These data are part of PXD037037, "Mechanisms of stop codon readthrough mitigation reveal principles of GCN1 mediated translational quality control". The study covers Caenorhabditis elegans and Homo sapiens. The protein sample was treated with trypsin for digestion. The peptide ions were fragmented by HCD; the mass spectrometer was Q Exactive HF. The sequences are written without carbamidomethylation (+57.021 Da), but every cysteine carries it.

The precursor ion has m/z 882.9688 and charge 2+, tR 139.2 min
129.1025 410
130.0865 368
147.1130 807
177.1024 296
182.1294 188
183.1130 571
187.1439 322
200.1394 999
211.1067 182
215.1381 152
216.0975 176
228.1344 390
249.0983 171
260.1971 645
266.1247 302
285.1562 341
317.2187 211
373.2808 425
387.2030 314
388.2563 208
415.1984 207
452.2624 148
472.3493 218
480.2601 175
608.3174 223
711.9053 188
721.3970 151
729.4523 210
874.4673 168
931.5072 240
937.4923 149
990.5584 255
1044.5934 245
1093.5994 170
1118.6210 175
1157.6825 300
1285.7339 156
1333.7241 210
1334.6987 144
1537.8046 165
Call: QVGFSQQNFEQVILK
Chance of being right: 0.99
Chemical formula: C80H125N21O24
Theoretical neutral mass: 1763.9206 Da
Backbone bonds with an ion: 10 of 14
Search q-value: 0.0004
Order not fixed by the main ion series: Q1-V2, S5-Q6, N8-F9, E10-Q11
Ions assigned: y1-H2O 129.1025 | y1-NH3 130.0865 | y1 147.1130 | a2 200.1394 | b2-NH3 211.1067 | int SQ 216.0975 | b2 228.1344 | y2 260.1971 | b3 285.1562 | y3 373.2808 | b4-NH3 415.1984 | y4 472.3493 | y6 729.4523 | y8 990.5584 | y9 1118.6210 | y11 1333.7241 | y13 1537.8046